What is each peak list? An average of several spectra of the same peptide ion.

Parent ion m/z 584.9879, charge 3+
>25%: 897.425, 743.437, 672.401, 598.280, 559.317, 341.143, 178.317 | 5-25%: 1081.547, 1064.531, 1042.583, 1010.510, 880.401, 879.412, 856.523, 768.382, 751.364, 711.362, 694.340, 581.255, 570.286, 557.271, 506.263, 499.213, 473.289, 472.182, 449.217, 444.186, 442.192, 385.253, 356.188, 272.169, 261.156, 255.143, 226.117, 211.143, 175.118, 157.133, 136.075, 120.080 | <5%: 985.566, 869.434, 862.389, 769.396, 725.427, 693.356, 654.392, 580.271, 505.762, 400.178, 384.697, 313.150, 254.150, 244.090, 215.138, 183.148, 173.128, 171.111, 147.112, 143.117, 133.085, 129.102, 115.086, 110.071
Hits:
1. PTNEGVLGEIALSSLPR	99%
Elemental formula: C76H129N21O26; Intensity explained: 73%; Bonds covered: 13 of 16; Order not shown by the fragments: P1-N3
Peak assignments: 175.118 = y1 | 272.169 = y2 | 385.253 = y3 | 559.317 = y5 | 672.401 = y6 | 743.437 = y7 | 856.523 = y8 | 985.566 = y9 | 1042.583 = y10 | 313.150 = b3 | 442.192 = b4 | 499.213 = b5 | 598.280 = b6 | 711.362 = b7 | 768.382 = b8 | 897.425 = b9 | 1010.510 = b10 | 1081.547 = b11 | 255.143 = y2-NH3 | 654.392 = y6-H2O | 725.427 = y7-H2O | 580.271 = b6-H2O | 581.255 = b6-NH3 | 693.356 = b7-H2O | 694.340 = b7-NH3 | 751.364 = b8-NH3 | 879.412 = b9-H2O | 880.401 = b9-NH3 | 171.111 = a2 | 570.286 = a6 | 869.434 = a9 | 183.148 = internal-LP-CO | 211.143 = internal-LP | 244.090 = internal-NE | 400.178 = internal-NEGV | 769.396 = b8 iso1

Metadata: The sample material stems from Escherichia coli. Which fragmentation method? HCD.